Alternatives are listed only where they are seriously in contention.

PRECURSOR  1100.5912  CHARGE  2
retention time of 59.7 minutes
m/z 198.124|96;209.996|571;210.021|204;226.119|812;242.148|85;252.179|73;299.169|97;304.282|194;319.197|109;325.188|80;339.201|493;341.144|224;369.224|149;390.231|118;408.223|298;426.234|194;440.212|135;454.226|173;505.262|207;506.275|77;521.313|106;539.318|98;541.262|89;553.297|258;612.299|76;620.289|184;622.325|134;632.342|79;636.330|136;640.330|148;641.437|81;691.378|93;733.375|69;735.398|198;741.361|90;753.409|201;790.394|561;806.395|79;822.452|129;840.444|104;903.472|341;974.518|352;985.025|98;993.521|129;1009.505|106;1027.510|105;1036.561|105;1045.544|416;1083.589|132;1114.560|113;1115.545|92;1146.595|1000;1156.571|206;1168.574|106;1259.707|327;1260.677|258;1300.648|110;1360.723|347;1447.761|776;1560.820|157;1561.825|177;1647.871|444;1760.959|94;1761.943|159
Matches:
  VDPQLSLSTITAALGLDDATAK: firm, 99%
Error: +2.0 ppm | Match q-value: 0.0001 | Protein: Cullin family protein (TGGT1_289310, S7UQH0) | Protein positions: 772-793 | Species: Toxoplasma gondii | Stretches of unproven order: V1-Q4, T20-K22
Ions assigned:
198.124 int(PQ-28)
226.119 int(PQ)
242.148 int(QL)
319.197 y3
339.201 int(PQL)
341.144 int(DPQ)
390.231 y4
426.234 int(PQLS)
440.212 b4
454.226 int(DPQL)
505.262 y5
539.318 int(PQLSL)
553.297 b5
620.289 y6
622.325 b6-18
640.330 b6
733.375 y7
735.398 b7-18
753.409 b7
790.394 y8
840.444 b8
903.472 y9
974.518 y10
985.025 y20-17(2+)
1036.561 b10-18
1045.544 y11
1146.595 y12
1259.707 y13
1360.723 y14
1447.761 y15
1560.820 y16
1561.825 y16 M+1
1647.871 y17
1760.959 y18

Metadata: The sample originates from Toxoplasma gondii GT1. The sample: material: tachyzoites. Enzyme: trypsin. Recorded on Q Exactive.